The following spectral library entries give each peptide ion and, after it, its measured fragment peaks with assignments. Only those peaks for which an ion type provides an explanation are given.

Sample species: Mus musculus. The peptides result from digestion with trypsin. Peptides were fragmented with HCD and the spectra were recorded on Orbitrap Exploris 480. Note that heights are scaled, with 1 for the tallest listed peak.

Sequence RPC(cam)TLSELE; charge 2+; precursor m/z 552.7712
112.087,0.02 imm R-NH3
130.050,0.14 y1-H2O
148.060,0.40 y1
173.128,0.03 int(LS-CO)
197.128,0.04 int(TL-H2O)
199.071,0.04 int(SE-H2O)
201.123,0.03 int(LS)
215.139,0.11 int(TL)
217.081,0.06 int(SE)
243.134,0.07 y2-H2O
254.162,0.03 b2
261.145,0.15 y2
349.176,0.03 b6-H2O(2+)
358.182,0.03 b6(2+)
413.697,0.03 b7-H2O(2+)
414.193,0.02 b3
515.239,0.08 b4
600.329,0.06 a5
628.323,0.12 b5
687.362,0.04 a6
697.344,0.14 b6-H2O
715.355,0.14 b6
816.402,0.40 a7
826.392,0.06 b7-H2O
827.375,0.05 b7-NH3
844.397,1.00 b7
929.487,0.12 a8
957.485,0.10 b8
Confidence in the match: secure, 99%

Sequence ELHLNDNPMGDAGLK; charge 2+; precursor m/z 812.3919
110.071,0.90 imm H
129.102,0.20 y1-H2O
130.086,0.16 y1-NH3
147.113,0.31 y1
215.139,0.11 a2
223.155,0.15 int(LH-CO)
244.092,0.11 int(GDA)
251.150,0.29 int(LH)
260.197,0.09 y2
301.113,0.04 int(GDAG)
317.218,0.17 y3
362.182,0.42 b3-H2O
380.193,1.00 b3
388.255,0.43 y4
401.147,0.11 int(PMGD)
465.283,0.04 a4
475.265,0.07 b4-H2O
480.219,0.08 int(HLND)
493.276,0.16 b4
503.283,0.08 y5
560.304,0.22 y6
589.310,0.05 b5-H2O
607.322,0.06 b5
682.329,0.05 y13-H2O(2+)
682.819,0.08 y13-NH3(2+)
691.330,0.35 y13(2+)
704.336,0.06 b6-H2O
722.345,0.09 b6
788.396,0.45 y8
803.388,0.08 precursor-H2O(2+)
803.888,0.15 precursor-H2O(2+)+i
818.378,0.10 b7-H2O
836.388,0.17 b7
902.440,0.21 y9
1114.486,0.07 y11-NH3
1131.509,0.48 y11
1236.541,0.06 b11
1244.594,0.34 y12
1364.587,0.07 b13
1381.661,0.03 y13
Confidence in the match: secure, 99%

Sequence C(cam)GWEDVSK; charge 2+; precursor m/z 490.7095
129.102,0.80 y1-H2O
130.086,0.43 y1-NH3
133.043,0.87 a1
147.113,0.65 y1
159.091,0.90 imm W
169.097,0.10 int(VS-H2O)
187.109,0.09 int(VS)
190.064,0.26 a2
216.134,0.20 y2-H2O
218.059,0.41 b2
234.144,1.00 y2
244.107,0.20 int(GW)
245.076,0.16 int(ED)
333.213,0.39 y3
373.670,0.14 y6-NH3(2+)
404.138,0.21 b3
431.155,0.21 int(WED)
448.241,0.43 y4
488.176,0.15 int(GWED)
533.181,0.09 b4
559.270,0.34 y5-H2O
577.282,0.78 y5
630.195,0.12 b5-H2O
648.206,0.11 b5
763.361,0.41 y6
820.383,0.39 y7
Confidence in the match: secure, 99%